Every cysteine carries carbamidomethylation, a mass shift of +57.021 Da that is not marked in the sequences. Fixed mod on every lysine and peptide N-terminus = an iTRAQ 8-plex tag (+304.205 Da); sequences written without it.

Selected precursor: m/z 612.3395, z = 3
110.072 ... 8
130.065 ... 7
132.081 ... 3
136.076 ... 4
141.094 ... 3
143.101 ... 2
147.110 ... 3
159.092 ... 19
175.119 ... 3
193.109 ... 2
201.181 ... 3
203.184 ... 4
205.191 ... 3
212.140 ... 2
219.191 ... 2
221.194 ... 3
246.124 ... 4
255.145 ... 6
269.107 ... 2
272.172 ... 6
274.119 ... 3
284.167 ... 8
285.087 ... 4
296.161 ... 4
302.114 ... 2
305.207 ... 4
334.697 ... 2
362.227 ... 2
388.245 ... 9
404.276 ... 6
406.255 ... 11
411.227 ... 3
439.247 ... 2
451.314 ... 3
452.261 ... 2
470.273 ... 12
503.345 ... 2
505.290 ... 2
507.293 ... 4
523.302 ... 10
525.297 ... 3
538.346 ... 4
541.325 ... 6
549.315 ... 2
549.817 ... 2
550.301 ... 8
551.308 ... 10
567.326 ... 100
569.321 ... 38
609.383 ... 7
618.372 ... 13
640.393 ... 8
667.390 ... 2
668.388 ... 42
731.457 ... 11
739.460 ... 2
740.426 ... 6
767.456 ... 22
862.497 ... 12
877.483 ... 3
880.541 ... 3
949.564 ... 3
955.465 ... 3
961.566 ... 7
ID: TYVVLSWDPPTPR
ID confidence: 99%
Not ruled out: n/a
Elemental formula: C79[13C]7H131N20[15N]O23; Theoretical neutral mass: 1833.9932 Da; Error: +1.9 ppm; Intensity explained: 61%
Fragment annotation: 175.119 (y1); 272.172 (y2); 470.273 (y4); 567.326 (y5); 284.167 (y5++); 955.465 (y8); 569.321 (b2); 668.388 (b3); 767.456 (b4); 880.541 (b5); 255.145 (y2-NH3); 452.261 (y4-H2O); 549.315 (y5-H2O); 550.301 (y5-NH3); 949.564 (b6-H2O); 541.325 (a2); 640.393 (a3); 246.124 (internal SW-CO); 274.119 (internal SW); 296.161 (internal PPT); 302.114 (internal WD); 136.076 (imm. Y); 159.092 (imm. W)

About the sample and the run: The origin of the sample is Sus scrofa domesticus. The proteins had been digested by trypsin. Which instrument and fragmentation? Orbitrap Fusion and HCD.